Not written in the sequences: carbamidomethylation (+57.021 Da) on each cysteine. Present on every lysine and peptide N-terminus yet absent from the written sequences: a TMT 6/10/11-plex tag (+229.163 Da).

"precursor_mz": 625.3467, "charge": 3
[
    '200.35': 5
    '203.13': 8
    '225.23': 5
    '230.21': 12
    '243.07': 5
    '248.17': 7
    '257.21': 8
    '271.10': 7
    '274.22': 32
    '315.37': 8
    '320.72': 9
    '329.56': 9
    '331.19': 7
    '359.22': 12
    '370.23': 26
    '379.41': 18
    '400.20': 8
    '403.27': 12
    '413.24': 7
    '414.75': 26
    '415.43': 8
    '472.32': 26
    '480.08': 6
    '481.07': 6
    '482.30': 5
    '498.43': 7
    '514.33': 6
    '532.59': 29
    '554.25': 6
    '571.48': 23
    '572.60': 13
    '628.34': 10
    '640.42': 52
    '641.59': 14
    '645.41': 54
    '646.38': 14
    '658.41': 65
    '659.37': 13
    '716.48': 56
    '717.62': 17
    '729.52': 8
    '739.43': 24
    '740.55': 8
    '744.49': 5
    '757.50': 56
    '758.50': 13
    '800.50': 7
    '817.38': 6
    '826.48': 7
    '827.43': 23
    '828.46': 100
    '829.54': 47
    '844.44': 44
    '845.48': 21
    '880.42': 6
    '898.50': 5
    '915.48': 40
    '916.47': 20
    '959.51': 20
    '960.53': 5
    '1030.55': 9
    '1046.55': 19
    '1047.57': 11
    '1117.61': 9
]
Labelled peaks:
y2+: 274.22
y3+: 403.27
y5+: 645.41
y6+: 716.48
y7+: 844.44
y8+: 915.48
y9+: 1046.55
y10+: 1117.61
b1+: 359.22
b2+: 472.32
b3+: 571.48
b4+: 658.41
b5+: 757.50
b5++: 379.41
b6+: 828.46
b7+: 959.51
b8+: 1030.55
y2-NH3+: 257.21
y4-H2O+: 514.33
y5-NH3+: 628.34
y7-H2O+: 826.48
y7-NH3+: 827.43
y8-NH3+: 898.50
b4-H2O+: 640.42
b5-H2O+: 739.43
a1+: 331.19
a5+: 729.52
a6+: 800.50
b4-H2O+ isotope: 641.59
y5+ isotope: 646.38
b4+ isotope: 659.37
y6+ isotope: 717.62
b5-H2O+ isotope: 740.55
b6+ isotope: 829.54
y7+ isotope: 845.48
y8+ isotope: 916.47
b7+ isotope: 960.53
y9+ isotope: 1047.57
Proposed peptide: EIVSVAMAQALEEVR (0.99)
Modified residues: only the fixed ones | Molecular formula: C78[13C]4H141N20[15N]O26S | Mass error: +0.0 ppm | Matched intensity: 79% | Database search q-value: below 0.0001 | Taxon: Mus musculus

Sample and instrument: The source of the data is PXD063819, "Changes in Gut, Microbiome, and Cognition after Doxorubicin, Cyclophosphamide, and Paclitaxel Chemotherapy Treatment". Source organism: Mus musculus. Mice were treated with chemotherapy (doxorubicin, cyclophosphamide and paclitaxel) to relate intestinal inflammation, gut microbiome changes and cognitive changes. Proteins were quantified in one TMT multiplex combining treated and control samples, split into basic-pH super-fractions. Digested with trypsin. Data were collected on Orbitrap Eclipse. Fragment masses are of low resolution, good to about 0.5 m/z.